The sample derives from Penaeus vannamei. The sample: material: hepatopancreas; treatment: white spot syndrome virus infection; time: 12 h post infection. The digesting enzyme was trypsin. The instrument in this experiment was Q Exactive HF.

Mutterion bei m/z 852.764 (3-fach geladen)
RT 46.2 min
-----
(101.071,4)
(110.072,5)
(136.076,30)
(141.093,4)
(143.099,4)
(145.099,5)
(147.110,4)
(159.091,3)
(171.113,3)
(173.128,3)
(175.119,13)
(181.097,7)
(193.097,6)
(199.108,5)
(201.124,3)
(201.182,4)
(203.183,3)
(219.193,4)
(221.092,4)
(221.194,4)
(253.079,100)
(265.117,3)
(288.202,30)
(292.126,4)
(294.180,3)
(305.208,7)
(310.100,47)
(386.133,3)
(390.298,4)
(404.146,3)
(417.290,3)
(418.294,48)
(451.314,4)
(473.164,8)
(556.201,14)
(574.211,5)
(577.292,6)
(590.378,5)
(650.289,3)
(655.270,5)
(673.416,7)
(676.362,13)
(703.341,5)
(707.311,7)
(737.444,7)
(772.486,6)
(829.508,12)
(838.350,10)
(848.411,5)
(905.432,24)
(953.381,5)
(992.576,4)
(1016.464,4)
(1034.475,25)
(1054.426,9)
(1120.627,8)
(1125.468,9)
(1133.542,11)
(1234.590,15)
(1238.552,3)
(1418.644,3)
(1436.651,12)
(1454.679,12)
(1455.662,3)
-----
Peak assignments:
* 418.294 = b1
* 136.076 = immonium Y
* 175.119 = y1
* 1436.651 = y13
* 829.508 = b6
* 838.350 = y7
* 1054.426 = y9
* 1125.468 = y10
* 1120.627 = b8
* 707.311 = y6
* 673.416 = b4
* 772.486 = b5
* 953.381 = y8
* 101.071 = immonium Q
* 390.298 = a1
* 992.576 = b7
* 1418.644 = y13-H2O
* 1238.552 = y11
* 650.289 = y5
Interpretation: [iTRAQ8plex]-IPSAVGYQPTLATDMGSMQER (confidence 99%)
PTMs: an iTRAQ 8-plex tag on the N-terminus
Calculated monoisotopic mass: 2555.2667 Da
Intensity explained: 31%
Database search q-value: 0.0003
Neutral mass: 2555.270 Da
Order not fixed by the main ion series: P2-A4, P9-T10, S17-E20